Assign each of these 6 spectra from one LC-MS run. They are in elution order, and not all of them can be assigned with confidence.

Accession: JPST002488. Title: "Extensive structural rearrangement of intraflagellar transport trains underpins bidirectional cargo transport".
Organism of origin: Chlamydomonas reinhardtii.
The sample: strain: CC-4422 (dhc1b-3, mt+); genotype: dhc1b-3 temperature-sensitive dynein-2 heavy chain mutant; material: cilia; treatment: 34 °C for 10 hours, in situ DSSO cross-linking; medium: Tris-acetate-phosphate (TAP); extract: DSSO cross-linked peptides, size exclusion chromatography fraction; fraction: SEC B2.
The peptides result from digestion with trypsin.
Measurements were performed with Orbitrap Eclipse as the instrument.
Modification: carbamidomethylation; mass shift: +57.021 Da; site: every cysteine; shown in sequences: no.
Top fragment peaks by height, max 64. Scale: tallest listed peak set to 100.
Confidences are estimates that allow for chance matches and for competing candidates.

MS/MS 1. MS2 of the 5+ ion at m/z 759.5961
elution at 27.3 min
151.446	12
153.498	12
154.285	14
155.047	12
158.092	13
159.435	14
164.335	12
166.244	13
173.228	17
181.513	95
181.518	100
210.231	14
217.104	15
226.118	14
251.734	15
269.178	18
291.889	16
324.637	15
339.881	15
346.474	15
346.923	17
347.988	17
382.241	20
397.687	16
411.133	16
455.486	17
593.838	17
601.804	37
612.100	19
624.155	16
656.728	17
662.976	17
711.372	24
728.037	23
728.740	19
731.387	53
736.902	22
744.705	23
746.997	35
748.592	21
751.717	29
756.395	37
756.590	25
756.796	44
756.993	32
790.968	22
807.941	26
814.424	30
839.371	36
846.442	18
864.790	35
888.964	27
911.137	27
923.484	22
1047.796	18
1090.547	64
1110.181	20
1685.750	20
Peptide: GSVGQLELRPHLNAAAPSASGLPRPDLHLDFSAM[Oxidation]PR (confidence 0.60)
What each peak is: 158.092 is y1-NH3; 226.118 is b3-H2O; 601.804 is y10++; 736.902 is b14++; 807.941 is b16++; 839.371 is y7; 864.790 is b26+++; 923.484 is b9-NH3; 1090.547 is y20++

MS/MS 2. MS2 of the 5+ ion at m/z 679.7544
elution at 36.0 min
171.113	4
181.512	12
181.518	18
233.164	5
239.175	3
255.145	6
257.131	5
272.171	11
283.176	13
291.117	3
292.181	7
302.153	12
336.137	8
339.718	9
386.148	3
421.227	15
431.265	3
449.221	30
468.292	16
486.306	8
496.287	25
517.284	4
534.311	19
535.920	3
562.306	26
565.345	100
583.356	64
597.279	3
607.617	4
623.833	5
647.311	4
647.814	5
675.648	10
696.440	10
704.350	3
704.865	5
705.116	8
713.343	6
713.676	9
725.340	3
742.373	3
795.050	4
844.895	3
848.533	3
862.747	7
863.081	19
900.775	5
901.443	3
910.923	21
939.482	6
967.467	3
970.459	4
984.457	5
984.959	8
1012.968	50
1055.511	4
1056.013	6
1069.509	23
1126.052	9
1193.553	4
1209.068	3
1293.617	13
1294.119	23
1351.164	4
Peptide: LGMFIPAGCPGGKPAYHPDVTTGGFGLLPTLPR (confidence 0.90)
Precursor mass error: -0.3 ppm
Protein match: Uncharacterized protein (CHLRE_02g144450v5, A8J0T8)
Order not fixed by the main ion series: L1-G2, P6-G26, T30-L31, P32-R33
What each peak is: 171.113 is b2; 255.145 is y2-NH3; 272.171 is y2; 283.176 is y5-H2O++; 292.181 is y5++; 302.153 is b3; 336.137 is internal-GMF; 339.718 is y6-H2O++; 386.148 is internal-PAGC; 421.227 is a4; 431.265 is internal-FGLL; 449.221 is b4; 468.292 is y4-H2O; 486.306 is y4; 534.311 is a5; 562.306 is b5; 565.345 is y5-H2O; 583.356 is y5; 696.440 is y6; 848.533 is y8-H2O; 862.747 is b26+++; 863.081 is b26+++ isotope; 1293.617 is b26++; 1294.119 is b26++ isotope

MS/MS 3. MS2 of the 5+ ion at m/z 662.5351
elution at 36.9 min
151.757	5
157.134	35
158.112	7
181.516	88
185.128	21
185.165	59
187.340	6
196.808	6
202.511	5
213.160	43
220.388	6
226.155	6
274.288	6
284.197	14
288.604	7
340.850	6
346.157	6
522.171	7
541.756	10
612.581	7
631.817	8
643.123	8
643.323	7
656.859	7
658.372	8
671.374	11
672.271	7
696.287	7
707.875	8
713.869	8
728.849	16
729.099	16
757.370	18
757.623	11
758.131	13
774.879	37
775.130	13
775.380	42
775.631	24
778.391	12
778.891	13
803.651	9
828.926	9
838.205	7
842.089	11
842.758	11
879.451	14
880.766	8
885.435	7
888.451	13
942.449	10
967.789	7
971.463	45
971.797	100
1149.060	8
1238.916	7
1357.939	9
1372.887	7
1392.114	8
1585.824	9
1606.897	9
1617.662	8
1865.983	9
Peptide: VIAISADDPKAALCNDVEDVEKHFPGEIQK (confidence 0.90)
Precursor mass error: -0.1 ppm
Protein match: Soluble inorganic pyrophosphatase 1, chloroplastic (ppa1, Q93Y52)
Order not fixed by the main ion series: V1-I2, S5-D8, P9-N15, D16-V17, D19-F24, P25-K30
What each peak is: 185.165 is a2; 213.160 is b2; 284.197 is b3; 671.374 is y6; 713.869 is y12++; 778.391 is y13++; 778.891 is y13++ isotope; 842.089 is y22+++; 885.435 is y15++; 971.463 is y26+++; 971.797 is y26+++ isotope

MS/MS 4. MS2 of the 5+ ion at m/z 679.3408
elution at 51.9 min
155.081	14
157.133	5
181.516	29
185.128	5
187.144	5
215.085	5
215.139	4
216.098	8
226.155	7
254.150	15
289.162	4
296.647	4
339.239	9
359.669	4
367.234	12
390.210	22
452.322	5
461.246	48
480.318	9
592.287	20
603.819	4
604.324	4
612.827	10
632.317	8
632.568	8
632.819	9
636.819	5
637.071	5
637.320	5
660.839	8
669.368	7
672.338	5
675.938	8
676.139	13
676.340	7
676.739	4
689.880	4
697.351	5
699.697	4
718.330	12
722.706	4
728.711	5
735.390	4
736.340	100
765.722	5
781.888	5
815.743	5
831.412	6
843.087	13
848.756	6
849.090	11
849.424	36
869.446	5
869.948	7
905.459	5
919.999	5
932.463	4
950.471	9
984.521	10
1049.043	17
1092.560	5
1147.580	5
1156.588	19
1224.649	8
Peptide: GPVILKPSDTSELMEKLEESQMTLGSMATNR (confidence 0.99)
Precursor mass error: +0.1 ppm
Protein match: Dynein gamma chain, flagellar outer arm (ODA2, Q39575)
Order not fixed by the main ion series: G1-P2, K6-E12, M14-L17, N30-R31
What each peak is: 155.081 is b2; 187.144 is internal-TL-CO; 215.139 is internal-TL; 216.098 is internal-SQ; 226.155 is a3; 254.150 is b3; 289.162 is y2; 296.647 is y5++; 339.239 is a4; 359.669 is y7-H2O++; 367.234 is b4; 390.210 is y3; 452.322 is a5; 461.246 is y4; 480.318 is b5; 592.287 is y5; 603.819 is b12-H2O++; 604.324 is b12-H2O++ isotope; 612.827 is b12++; 669.368 is b13++; 675.938 is precursor-NH3^5; 676.139 is precursor-NH3^5 isotope; 676.340 is precursor-NH3^5 2nd isotope; 699.697 is b19+++; 718.330 is y7-H2O; 728.711 is b20+++; 736.340 is y7; 831.412 is y8-H2O; 848.756 is b23+++; 849.090 is b23+++ isotope; 849.424 is y8; 905.459 is b25+++; 919.999 is b17++; 932.463 is y9-H2O; 950.471 is y9; 984.521 is b18++; 1049.043 is b19++; 1092.560 is b20++; 1147.580 is b21-H2O++; 1156.588 is b21++; 1224.649 is b12

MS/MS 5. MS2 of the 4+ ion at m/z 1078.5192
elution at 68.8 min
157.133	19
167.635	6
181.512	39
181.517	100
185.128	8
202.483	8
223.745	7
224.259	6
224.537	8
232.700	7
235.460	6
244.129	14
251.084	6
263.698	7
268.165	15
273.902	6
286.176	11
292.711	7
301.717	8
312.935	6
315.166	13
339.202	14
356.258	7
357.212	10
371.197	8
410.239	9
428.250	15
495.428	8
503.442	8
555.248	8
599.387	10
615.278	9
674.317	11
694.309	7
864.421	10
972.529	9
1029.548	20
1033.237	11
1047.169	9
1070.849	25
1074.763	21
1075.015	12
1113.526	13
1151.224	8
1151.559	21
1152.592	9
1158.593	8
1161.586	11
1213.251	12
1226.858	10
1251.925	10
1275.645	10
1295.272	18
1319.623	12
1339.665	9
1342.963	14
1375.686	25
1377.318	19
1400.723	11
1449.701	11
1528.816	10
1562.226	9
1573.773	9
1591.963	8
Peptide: ALTAAMDWLEANQM[Oxidation]AEVEEFEHHLKELEGVCNPIITR (confidence 0.85)
Precursor mass error: +0.7 ppm
Protein match: Uncharacterized protein (CHLRE_08g372100v5, A8JEU4)
Order not fixed by the main ion series: A1-L2, M6-D7, E10-A15, E16-L24, E26-L27, V30-N32, P33-R37
What each peak is: 157.133 is a2; 185.128 is b2; 244.129 is internal-TAA; 268.165 is b3-H2O; 286.176 is b3; 339.202 is b4-H2O; 357.212 is b4; 410.239 is b5-H2O; 428.250 is b5; 599.387 is y5; 674.317 is b7; 972.529 is y8; 1029.548 is y9; 1113.526 is y28+++; 1151.224 is y29+++; 1151.559 is y29+++ isotope; 1158.593 is y10; 1213.251 is y30+++; 1295.272 is y32+++; 1339.665 is y22++; 1400.723 is y12; 1528.816 is y13

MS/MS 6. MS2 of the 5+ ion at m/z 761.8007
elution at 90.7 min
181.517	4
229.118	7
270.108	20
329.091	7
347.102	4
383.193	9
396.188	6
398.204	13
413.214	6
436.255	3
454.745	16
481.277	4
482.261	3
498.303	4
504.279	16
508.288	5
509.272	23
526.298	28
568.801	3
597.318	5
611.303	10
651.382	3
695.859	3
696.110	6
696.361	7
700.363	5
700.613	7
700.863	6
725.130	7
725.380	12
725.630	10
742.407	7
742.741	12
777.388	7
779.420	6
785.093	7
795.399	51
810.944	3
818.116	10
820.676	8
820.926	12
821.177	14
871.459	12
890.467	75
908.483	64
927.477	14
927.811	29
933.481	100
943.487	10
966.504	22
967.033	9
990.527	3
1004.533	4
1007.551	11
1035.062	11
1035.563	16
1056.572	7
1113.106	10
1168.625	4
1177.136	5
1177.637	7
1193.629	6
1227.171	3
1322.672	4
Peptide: QGINLPGDLVEGCVQGVHGAAIALLEHLYEAFTGKK (confidence 0.90)
Precursor mass error: +0.1 ppm
Protein match: Calponin-homology (CH) domain-containing protein (CHLRE_10g418150v5, A0A2K3D8Z6)
Order not fixed by the main ion series: Q1-N4, P6-D8, G16-V17, H18-L25, Y29-E30, A31-K36
What each peak is: 229.118 is internal-DL; 270.108 is internal-PGD; 329.091 is internal-EGC-H2O; 347.102 is internal-EGC; 383.193 is internal-LPGD; 396.188 is b4-NH3; 413.214 is b4; 482.261 is internal-PGDLV; 498.303 is a5; 508.288 is b5-H2O; 509.272 is b5-NH3; 526.298 is b5; 597.318 is y10++; 611.303 is internal-PGDLVE; 651.382 is y6; 742.407 is y21+++; 742.741 is y21+++ isotope; 777.388 is b8-H2O; 785.093 is y22+++; 795.399 is b8; 818.116 is y23+++; 871.459 is y24+++; 890.467 is y25+++; 908.483 is b9; 933.481 is y26+++; 943.487 is y8; 966.504 is y27+++; 990.527 is b10-NH3; 1007.551 is b10; 1035.062 is y19++; 1035.563 is y19++ isotope; 1056.572 is y9; 1113.106 is y21++; 1168.625 is y22-NH3++; 1177.136 is y22++; 1177.637 is y22++ isotope; 1322.672 is y11